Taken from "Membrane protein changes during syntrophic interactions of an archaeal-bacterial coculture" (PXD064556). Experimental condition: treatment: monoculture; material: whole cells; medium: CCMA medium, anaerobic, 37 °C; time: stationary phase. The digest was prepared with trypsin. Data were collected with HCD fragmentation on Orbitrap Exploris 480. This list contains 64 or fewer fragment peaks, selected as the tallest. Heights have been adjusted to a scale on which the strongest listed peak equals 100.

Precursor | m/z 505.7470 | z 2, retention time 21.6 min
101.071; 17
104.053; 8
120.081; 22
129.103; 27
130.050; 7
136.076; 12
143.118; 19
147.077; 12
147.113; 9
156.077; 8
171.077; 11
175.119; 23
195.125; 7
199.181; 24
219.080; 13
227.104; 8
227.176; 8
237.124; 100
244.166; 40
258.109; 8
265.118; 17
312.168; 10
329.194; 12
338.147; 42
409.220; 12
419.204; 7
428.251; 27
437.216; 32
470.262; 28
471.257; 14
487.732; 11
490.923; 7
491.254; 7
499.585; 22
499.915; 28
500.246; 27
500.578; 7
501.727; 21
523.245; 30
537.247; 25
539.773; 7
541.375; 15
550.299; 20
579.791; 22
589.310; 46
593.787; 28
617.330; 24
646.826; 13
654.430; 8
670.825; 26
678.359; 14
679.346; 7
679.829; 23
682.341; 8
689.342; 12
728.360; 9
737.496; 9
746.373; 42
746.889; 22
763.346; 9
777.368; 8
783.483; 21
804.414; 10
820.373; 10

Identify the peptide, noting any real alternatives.
TYEFPEPK, almost certain, 99%

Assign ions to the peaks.
237.124,a2
746.373,y6
244.166,y2
470.262,y4
129.103,y1-18
617.330,y5
120.081,immonium F
265.118,b2
136.076,immonium Y
728.360,y6-18
147.113,y1

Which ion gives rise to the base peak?
The ion a2 gives the peak at m/z 237.124; it corresponds to the first 2 residues (TY), charge 1+, minus CO.